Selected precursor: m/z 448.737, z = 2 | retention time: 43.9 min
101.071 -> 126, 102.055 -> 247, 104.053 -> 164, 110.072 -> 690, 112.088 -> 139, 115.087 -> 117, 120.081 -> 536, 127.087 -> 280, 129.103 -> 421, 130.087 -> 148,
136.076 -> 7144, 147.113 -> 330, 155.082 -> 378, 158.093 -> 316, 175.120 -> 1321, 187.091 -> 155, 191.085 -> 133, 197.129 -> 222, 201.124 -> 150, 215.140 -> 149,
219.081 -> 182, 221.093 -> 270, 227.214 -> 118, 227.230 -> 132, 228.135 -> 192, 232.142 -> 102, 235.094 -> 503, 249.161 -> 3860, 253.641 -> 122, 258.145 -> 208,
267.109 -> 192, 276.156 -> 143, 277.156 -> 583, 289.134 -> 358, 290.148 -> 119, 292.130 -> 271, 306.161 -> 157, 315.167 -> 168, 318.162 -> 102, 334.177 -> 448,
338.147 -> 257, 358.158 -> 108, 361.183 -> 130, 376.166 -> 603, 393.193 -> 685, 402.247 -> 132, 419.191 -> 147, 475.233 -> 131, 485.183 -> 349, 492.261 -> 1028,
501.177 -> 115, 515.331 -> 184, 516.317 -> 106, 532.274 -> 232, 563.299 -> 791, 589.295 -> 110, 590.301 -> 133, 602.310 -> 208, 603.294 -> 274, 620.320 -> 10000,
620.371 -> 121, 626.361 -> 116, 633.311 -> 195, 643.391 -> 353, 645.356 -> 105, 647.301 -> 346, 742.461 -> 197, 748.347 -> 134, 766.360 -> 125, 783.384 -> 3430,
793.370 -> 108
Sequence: LYGAVSMR [0.99]
Modified residues: none
Elemental formula: C39H65N11O11S
Share of listed intensity explained: 78%
Backbone bonds with an ion: 7 of 7
Protein match: Olfactomedin-4 (si:ch211-194m7.5, A0A8M6YVZ3)
Position in protein: 93-100
Precursor neutral mass: 895.459 Da
Fragment annotation:
m/z 104.053: imm(M)
m/z 112.088: imm(R-NH3)
m/z 136.076: imm(Y)
m/z 158.093: y1-NH3
m/z 175.120: y1
m/z 191.085: internal-SM-CO
m/z 219.081: internal-SM
m/z 221.093: internal-YG
m/z 228.135: internal-GAV
m/z 249.161: a2
m/z 258.145: internal-AVS
m/z 277.156: b2
m/z 289.134: y2-NH3
m/z 292.130: internal-YGA
m/z 306.161: y2
m/z 315.167: internal-GAVS
m/z 334.177: b3
m/z 376.166: y3-NH3
m/z 393.193: y3
m/z 475.233: y4-NH3
m/z 492.261: y4
m/z 563.299: y5
m/z 602.310: y6-H2O
m/z 603.294: y6-NH3
m/z 620.320: y6
m/z 766.360: y7-NH3
m/z 783.384: y7

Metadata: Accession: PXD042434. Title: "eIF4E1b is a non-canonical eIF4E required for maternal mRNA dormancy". Species sampled: Danio rerio. The protein sample was treated with trypsin for digestion. Peptide fragmentation: HCD.